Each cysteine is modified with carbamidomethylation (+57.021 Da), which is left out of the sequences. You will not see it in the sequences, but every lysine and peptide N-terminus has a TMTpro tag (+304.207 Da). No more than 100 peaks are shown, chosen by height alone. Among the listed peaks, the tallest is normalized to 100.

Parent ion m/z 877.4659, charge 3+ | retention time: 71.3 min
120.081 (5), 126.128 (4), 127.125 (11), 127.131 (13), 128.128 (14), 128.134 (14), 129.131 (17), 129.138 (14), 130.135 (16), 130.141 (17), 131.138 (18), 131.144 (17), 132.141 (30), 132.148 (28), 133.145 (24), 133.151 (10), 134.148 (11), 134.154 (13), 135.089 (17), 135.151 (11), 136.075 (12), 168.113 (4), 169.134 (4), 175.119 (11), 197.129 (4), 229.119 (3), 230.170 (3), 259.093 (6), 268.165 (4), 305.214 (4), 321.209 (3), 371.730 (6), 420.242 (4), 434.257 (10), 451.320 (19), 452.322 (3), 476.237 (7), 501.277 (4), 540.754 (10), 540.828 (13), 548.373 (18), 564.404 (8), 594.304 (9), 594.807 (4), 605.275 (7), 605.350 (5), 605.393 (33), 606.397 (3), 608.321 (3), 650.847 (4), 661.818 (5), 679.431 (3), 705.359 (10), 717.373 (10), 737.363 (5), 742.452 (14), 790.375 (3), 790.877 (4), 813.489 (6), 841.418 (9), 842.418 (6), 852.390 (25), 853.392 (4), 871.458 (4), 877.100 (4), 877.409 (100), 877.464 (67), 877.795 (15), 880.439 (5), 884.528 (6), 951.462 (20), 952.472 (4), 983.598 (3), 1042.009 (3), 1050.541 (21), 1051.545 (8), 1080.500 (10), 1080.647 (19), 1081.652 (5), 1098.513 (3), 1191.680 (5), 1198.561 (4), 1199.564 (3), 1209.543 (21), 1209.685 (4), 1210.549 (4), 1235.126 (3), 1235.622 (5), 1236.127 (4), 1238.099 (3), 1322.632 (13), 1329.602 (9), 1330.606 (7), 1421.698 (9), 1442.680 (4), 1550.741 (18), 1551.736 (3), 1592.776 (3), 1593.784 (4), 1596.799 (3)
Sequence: DTSEDVEELVEPVAAHGPK
ID confidence: very strong
Modifications: only the fixed ones
Elemental formula: C102[13C]14H186N24[15N]4O40
Share of listed intensity explained: 67%
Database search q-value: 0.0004
Observed mass: 2629.376 Da
Matched peaks: 451.320 = y(1); 548.373 = y(2); 605.393 = y(3); 742.452 = y(4); 371.730 = y(4)^2; 813.489 = y(5); 884.528 = y(6); 983.598 = y(7); 1080.647 = y(8); 540.828 = y(8)^2; 1209.685 = y(9); 605.350 = y(9)^2; 420.242 = b(1); 608.321 = b(3); 737.363 = b(4); 852.390 = b(5); 951.462 = b(6); 1080.500 = b(7); 1209.543 = b(8); 1322.632 = b(9); 1421.698 = b(10); 1550.741 = b(11); 1042.009 = b(17)^2; 434.257 = y(6)-NH3^2; 1191.680 = y(9)-H2O; 871.458 = p-H2O^3; 877.464 = p^3; 169.134 = PV-CO internal; 197.129 = PV internal; 229.119 = VE internal; 259.093 = EE internal; 268.165 = PVA internal; 305.214 = tag ion; 126.128 = tag reporter; 127.125 = tag reporter; 127.131 = tag reporter; 128.128 = tag reporter; 128.134 = tag reporter; 129.131 = tag reporter; 129.138 = tag reporter; 130.135 = tag reporter; 130.141 = tag reporter; 131.138 = tag reporter; 131.144 = tag reporter; 132.141 = tag reporter; 132.148 = tag reporter; 133.145 = tag reporter; 133.151 = tag reporter; 134.148 = tag reporter; 134.154 = tag reporter; 135.151 = tag reporter; 452.322 = y(1) M+1; 606.397 = y(3) M+1; 853.392 = b(5) M+1; 877.795 = p^3 M+1; 952.472 = b(6) M+1; 1081.652 = y(8) M+1; 1210.549 = b(8) M+1; 1551.736 = b(11) M+1

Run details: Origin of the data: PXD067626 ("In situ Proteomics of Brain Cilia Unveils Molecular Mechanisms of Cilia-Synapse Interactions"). Sample: Mus musculus. Sample conditions: extract: streptavidin-enriched biotinylated proteins; fraction: fraction 2. The proteins underwent trypsin digestion. Frag. method: HCD.